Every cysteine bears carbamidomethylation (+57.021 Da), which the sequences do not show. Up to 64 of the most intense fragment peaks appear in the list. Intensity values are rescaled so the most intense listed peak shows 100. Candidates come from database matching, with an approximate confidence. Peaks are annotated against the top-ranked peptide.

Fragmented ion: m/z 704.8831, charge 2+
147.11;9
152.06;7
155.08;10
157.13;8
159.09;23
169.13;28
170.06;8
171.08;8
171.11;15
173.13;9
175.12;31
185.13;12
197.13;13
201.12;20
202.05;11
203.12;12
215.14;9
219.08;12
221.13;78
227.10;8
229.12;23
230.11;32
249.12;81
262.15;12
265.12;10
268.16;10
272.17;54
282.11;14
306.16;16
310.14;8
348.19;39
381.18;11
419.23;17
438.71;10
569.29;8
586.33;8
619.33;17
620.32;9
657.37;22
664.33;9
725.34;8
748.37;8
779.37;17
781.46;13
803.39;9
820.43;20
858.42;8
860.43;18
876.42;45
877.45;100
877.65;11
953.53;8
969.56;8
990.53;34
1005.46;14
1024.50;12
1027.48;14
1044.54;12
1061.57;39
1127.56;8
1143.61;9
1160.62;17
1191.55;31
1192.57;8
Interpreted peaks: 230.11 is y2 | 586.33 is y5 | 657.37 is y6 | 820.43 is y7 | 877.45 is y8 | 990.53 is y9 | 1061.57 is y10 | 249.12 is b2 | 348.19 is b3 | 419.23 is b4 | 860.43 is y8-NH3 | 1044.54 is y10-NH3 | 1143.61 is y11-NH3 | 221.13 is a2 | 157.13 is int AL-CO | 171.11 is int VA | 173.13 is int TV-CO | 185.13 is int AL | 201.12 is int TV
Putative peptide: TFVALGYATVRPN (99%)
Theoretical neutral mass: 1407.7510 Da
Precursor error: +0.4 ppm
Cleavages seen: 8 of 12
Protein: Hydrolase of the alpha/beta superfamily (Rmet_0226, Q1LRW4)
Protein positions: 57-69
Species: Cupriavidus metallidurans
Measured neutral mass: 1407.752 Da

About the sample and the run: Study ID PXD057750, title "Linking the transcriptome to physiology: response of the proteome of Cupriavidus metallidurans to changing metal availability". Sampled organism(s): Cupriavidus metallidurans CH34. Conditions of this sample: medium: Tris-buffered mineral salt medium with sodium gluconate. Protease used: trypsin. These are HCD spectra acquired on Orbitrap Exploris 480.